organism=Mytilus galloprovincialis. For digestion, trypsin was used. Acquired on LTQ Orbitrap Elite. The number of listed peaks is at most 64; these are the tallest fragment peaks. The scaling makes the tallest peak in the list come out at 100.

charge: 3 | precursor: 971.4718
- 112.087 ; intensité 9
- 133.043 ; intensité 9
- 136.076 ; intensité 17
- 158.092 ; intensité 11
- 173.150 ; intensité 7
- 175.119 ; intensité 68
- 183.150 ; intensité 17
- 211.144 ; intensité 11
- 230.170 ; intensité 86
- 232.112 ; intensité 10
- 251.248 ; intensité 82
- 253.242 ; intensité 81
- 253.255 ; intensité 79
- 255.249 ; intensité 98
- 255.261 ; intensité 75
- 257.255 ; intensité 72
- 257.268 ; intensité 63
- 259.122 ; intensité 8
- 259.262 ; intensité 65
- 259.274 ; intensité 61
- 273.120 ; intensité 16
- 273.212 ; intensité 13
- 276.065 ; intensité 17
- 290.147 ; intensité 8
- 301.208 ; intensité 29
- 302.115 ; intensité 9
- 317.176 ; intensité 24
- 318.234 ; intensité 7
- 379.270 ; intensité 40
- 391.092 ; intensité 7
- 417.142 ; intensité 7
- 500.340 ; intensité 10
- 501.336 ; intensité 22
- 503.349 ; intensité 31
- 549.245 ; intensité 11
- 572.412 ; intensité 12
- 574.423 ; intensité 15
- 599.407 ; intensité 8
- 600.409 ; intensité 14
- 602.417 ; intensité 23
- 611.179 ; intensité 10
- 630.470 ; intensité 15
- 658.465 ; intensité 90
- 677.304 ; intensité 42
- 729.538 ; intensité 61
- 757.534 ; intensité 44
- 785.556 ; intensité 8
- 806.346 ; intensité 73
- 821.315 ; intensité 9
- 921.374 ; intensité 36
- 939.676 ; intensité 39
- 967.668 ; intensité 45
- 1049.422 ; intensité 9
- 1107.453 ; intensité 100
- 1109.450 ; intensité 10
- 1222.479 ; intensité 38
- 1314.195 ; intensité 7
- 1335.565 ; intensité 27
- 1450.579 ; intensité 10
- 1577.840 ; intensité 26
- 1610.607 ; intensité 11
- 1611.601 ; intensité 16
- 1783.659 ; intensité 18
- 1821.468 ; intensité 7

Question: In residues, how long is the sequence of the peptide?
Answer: It has 20 residues.

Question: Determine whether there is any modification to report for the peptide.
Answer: Yes; a TMT 6/10/11-plex tag on the N-terminus, a TMT 6/10/11-plex tag on K2, carbamidomethylation on C9 and carbamidomethylation on C17.

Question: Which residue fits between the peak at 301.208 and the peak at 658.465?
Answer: The gap comes to 357.257. The residue that fits is lysine (K) with a TMT 6/10/11-plex tag, residue mass 357.258.

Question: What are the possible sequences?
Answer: {"[TMT6plex]-AK[TMT6plex]VPLYGDC[Carbamidomethyl]DIDWDEQC[Carbamidomethyl]VDR": "very high, 99%"}

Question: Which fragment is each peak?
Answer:
112.087 Imm-R-NH3
133.043 Imm-C(cam)
136.076 Imm-Y
158.092 y1-NH3
175.119 y1
183.150 internal-PL-CO
211.144 internal-PL
230.170 intact tag
273.120 y2-NH3
273.212 a1
276.065 internal-DC[Carbamidomethyl]
290.147 y2
301.208 b1
302.115 internal-DW
379.270 b3^2
391.092 internal-DC[Carbamidomethyl]D
417.142 internal-DWD
549.245 y4
630.470 a2
658.465 b2
677.304 y5
729.538 a3
757.534 b3
806.346 y6
921.374 y7
939.676 a5
967.668 b5
1107.453 y8
1222.479 y9
1335.565 y10
1450.579 y11
1577.840 b10
1610.607 y12
1611.601 y12 13C

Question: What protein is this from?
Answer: MANSC domain-containing protein (MGAL_10B026579, A0A8B6HRZ2), residues 249 to 268 (other genes whose proteins hold it: 1).

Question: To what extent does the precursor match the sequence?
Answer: Expected m/z 971.4702; deviation +1.7 ppm.